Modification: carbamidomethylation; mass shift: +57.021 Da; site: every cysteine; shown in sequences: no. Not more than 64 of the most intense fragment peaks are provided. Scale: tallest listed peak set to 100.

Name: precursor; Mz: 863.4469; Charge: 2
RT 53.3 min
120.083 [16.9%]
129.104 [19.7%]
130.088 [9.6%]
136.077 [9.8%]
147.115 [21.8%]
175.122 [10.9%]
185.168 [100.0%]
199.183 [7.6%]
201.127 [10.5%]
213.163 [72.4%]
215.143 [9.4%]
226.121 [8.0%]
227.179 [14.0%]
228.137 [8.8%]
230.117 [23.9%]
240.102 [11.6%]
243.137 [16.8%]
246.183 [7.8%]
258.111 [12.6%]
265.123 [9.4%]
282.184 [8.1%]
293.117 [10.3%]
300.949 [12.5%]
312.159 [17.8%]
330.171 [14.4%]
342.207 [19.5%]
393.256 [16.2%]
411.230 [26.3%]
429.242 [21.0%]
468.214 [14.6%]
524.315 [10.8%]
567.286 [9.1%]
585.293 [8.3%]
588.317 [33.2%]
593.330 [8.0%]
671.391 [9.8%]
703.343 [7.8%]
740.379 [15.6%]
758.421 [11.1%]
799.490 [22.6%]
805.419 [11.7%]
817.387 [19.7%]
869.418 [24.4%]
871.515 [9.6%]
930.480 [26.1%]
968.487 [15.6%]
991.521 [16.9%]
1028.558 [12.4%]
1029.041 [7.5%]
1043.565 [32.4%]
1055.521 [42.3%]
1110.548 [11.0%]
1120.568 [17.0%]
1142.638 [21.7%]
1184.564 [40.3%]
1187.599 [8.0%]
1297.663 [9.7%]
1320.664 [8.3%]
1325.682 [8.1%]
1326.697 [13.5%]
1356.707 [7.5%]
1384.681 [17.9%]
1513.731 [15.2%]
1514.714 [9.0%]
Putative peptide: VIESLESVEM[+15.9949]AEFVK
Estimated probability: 99%
Modified residues: oxidation on M10; Theoretical neutral mass: 1724.8543 Da; Backbone bonds with an ion: 12 of 14; Neutral mass: 1724.879 Da; Stretches of unproven order: V1-I2, A11-E12
Ions assigned: {"147.115": "y1", "246.183": "y2", "393.256": "y3", "593.330": "y5", "740.379": "y6", "869.418": "y7", "968.487": "y8", "1055.521": "y9", "1184.564": "y10", "1297.663": "y11", "1384.681": "y12", "1513.731": "y13", "213.163": "b2", "342.207": "b3", "429.242": "b4", "129.104": "y1-H2O", "130.088": "y1-NH3", "805.419": "y7-CH4SO", "991.521": "y9-CH4SO", "1120.568": "y10-CH4SO", "411.230": "b4-H2O", "524.315": "b5-H2O", "185.168": "a2", "201.127": "internal-SL", "215.143": "internal-IE-CO", "243.137": "internal-IE", "312.159": "internal-IES-H2O", "330.171": "internal-IES", "120.083": "F immonium"}
Probable second peptide in the scan: EQLDVVLLNDPAASSR, 2+, precursor 863.97. Ions: y1 175.122, b2 258.111, b5 585.293, y6 588.317, y7 703.343, y8 817.387, y9 930.480, y10 1043.565, y11 1142.638

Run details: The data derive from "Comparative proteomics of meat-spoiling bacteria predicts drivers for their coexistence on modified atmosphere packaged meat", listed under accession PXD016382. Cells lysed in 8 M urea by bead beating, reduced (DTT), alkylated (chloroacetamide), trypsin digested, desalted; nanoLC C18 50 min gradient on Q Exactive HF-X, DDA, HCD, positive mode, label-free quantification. Sample details: material: bacterial cells; medium: meat simulation medium; time: exponential growth phase. Digestion of the proteins employed trypsin. Acquired on Q Exactive HF-X with HCD.